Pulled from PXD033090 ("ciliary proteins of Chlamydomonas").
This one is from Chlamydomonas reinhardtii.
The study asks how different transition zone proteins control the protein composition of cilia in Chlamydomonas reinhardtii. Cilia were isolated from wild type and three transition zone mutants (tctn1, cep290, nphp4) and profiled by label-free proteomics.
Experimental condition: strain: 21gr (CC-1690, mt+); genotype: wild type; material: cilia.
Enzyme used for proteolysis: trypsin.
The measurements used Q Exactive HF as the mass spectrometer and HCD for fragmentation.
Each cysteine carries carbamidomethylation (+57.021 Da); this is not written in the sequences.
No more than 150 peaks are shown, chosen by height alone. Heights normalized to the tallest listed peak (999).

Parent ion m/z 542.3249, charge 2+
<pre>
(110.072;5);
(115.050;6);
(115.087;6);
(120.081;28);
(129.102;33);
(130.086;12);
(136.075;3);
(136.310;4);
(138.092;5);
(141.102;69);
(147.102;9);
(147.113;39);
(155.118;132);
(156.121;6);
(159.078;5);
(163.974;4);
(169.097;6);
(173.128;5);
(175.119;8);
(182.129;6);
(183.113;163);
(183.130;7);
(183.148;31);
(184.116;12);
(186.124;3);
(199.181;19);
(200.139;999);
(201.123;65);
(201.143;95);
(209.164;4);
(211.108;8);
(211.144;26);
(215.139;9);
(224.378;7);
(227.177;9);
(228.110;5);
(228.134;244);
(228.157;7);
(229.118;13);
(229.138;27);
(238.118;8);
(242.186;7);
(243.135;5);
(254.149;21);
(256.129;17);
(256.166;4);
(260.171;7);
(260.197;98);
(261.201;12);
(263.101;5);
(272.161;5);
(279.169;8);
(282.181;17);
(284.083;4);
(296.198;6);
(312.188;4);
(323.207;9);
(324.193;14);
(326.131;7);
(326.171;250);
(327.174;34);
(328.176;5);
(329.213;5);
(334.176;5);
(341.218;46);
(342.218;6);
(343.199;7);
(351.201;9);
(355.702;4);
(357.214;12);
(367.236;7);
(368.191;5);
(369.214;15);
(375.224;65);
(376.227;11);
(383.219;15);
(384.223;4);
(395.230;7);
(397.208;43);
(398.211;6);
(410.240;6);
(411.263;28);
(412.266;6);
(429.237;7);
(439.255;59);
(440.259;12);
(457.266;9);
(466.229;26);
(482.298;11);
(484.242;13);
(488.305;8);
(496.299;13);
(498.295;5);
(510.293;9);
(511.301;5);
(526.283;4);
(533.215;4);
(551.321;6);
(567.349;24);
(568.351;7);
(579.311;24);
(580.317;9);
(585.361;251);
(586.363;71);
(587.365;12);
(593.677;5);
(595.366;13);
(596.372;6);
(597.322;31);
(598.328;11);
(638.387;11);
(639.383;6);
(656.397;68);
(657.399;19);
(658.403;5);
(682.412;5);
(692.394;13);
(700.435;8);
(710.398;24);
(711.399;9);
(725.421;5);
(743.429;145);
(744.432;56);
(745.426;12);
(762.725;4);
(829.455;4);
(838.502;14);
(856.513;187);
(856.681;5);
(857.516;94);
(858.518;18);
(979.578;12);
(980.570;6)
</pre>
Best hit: NILSAPLDLK
Est. probability: 0.99
Alternatives: none
Mods: none
Chemical formula: C49H86N12O15
Matched intensity: 84%
Precursor neutral mass: 1082.635 Da
Labelled peaks:
* 200.139 = a2
* 585.361 = y5
* 326.171 = int(PLD)
* 228.134 = b2
* 856.513 = y8
* 183.113 = int(LS-18)
* 743.429 = y7
* 260.197 = y2
* 201.143 = a2 isotope
* 857.516 = y8 isotope
* 586.363 = y5 isotope
* 141.102 = int(AP-28)
* 656.397 = y6
* 201.123 = int(LS)
* 375.224 = y3
* 439.255 = int(PLDL)
* 744.432 = y7 isotope
* 341.218 = b3
* 397.208 = int(APLD)
* 147.113 = y1
* 327.174 = int(PLD) isotope
* 129.102 = y1-18
* 183.148 = int(PL-28)
* 229.138 = b2 isotope
* 211.144 = int(PL)
* 567.349 = y5-18
* 579.311 = b6-17
* 254.149 = int(LSA-18)
* 199.181 = int(IL-28)
* 657.399 = y6 isotope
* 858.518 = y8 2nd isotope
* 282.181 = int(APL)
* 256.129 = int(SAP)
* 369.214 = int(LSAP)
* 838.502 = y8-18
* 324.193 = b3-17
* 692.394 = b7-17
* 229.118 = int(LD)
* 184.116 = int(LS-18) isotope
* 130.086 = y1-17
* 357.214 = y3-18
* 587.365 = y5 2nd isotope
* 261.201 = y2 isotope
* 440.259 = int(PLDL) isotope
* 376.227 = y3 isotope
* 638.387 = y6-18
* 323.207 = b3-18
* 227.177 = int(IL)
* 580.317 = b6-17 isotope
* 488.305 = y4
* 211.108 = b2-17
* 238.118 = int(SAP-18)
* 242.186 = y2-18
* 568.351 = y5-18 isotope
* 169.097 = int(AP)
* 410.240 = b4-18
* 342.218 = b3 isotope
* 398.211 = int(APLD) isotope
* 159.078 = int(SA)
* 725.421 = y7-18
* 173.128 = int(LS-28)
* 272.161 = int(LSA)
* 658.403 = y6 2nd isotope
* 328.176 = int(PLD) 2nd isotope